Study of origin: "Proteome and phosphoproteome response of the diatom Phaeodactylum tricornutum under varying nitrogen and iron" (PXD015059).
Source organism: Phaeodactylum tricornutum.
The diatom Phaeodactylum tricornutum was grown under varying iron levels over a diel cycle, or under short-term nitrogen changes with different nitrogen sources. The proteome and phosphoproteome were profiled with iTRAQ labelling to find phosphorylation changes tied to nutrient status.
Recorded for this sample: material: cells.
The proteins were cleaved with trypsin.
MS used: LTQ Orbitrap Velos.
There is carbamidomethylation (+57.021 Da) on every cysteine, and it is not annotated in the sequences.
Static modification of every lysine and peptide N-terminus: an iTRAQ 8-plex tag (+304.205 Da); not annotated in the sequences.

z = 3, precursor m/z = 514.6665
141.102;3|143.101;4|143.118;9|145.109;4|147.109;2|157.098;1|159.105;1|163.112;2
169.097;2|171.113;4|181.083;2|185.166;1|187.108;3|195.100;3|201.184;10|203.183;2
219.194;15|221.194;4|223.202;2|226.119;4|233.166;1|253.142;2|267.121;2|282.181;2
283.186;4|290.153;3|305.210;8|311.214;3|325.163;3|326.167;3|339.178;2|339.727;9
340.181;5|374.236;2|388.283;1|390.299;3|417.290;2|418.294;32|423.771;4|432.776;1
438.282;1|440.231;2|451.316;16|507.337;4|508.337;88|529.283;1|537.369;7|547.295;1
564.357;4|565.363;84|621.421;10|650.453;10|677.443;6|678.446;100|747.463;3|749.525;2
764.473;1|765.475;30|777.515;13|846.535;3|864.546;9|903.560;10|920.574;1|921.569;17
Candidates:
1. LSFVILGGK, probability 0.55
2. LSFIVLGGK, probability 0.35
Two adjacent residues could be the other way round.
Neutral mass: 1540.978 Da
Assignments, taking the likeliest candidate:
451.316 → y1
508.337 → y2
565.363 → y3
283.186 → y3^2
678.446 → y4
339.727 → y4^2
418.294 → b1
864.546 → b5
846.535 → b5-18
390.299 → a1
143.118 → int. LG-28
171.113 → int. LG
305.210 → cleaved tag